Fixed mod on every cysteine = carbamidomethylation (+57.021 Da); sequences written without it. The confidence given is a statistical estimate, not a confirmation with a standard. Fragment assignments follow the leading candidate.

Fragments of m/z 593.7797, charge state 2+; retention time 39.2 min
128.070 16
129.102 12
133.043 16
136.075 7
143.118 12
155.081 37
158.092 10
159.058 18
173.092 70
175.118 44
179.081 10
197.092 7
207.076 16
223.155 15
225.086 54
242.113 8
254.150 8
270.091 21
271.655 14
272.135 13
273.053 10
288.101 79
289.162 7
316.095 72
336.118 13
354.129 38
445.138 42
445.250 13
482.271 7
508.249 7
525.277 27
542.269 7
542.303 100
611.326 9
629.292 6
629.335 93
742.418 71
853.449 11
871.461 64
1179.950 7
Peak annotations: 175.118 is y1 +R; 289.162 is y2 +N; 445.250 is y4 +GV; 542.303 is y5 +P; 271.655 is y5^2; 629.335 is y6 +S; 742.418 is y7 +L; 871.461 is y8 +E; 316.095 is b2 +(+26.02)-EC; 445.138 is b3 +E; 158.092 is y1-NH3; 272.135 is y2-NH3; 525.277 is y5-NH3; 611.326 is y6-H2O; 853.449 is y8-H2O; 128.070 is a1; 288.101 is a2; 155.081 is int. PG; 242.113 is int. SPG; 254.150 is int. PGV; 133.043 is imm. C(cam)
Best candidate: (+26.02)-ECELSPGVNR, 90%
Monoisotopic mass: 1185.5448 Da; Mass error: +0.0 ppm; Intensity explained: 69%; Cleavages seen: 7 of 9; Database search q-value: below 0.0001; Source protein: Serrate RNA effector molecule homolog (SRRT, Q9BXP5); Measured neutral mass: 1185.545 Da

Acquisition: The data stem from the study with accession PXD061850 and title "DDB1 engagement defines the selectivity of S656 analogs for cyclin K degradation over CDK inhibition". Material from Homo sapiens was analysed. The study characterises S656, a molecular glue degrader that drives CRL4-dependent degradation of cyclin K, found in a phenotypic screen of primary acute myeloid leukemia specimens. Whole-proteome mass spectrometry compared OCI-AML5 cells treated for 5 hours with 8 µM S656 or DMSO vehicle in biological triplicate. The sample: strain: OCI-AML5; material: cells. Peptides were produced with trypsin as the protease. Acquisition details: instrument Q Exactive HF, fragmentation HCD.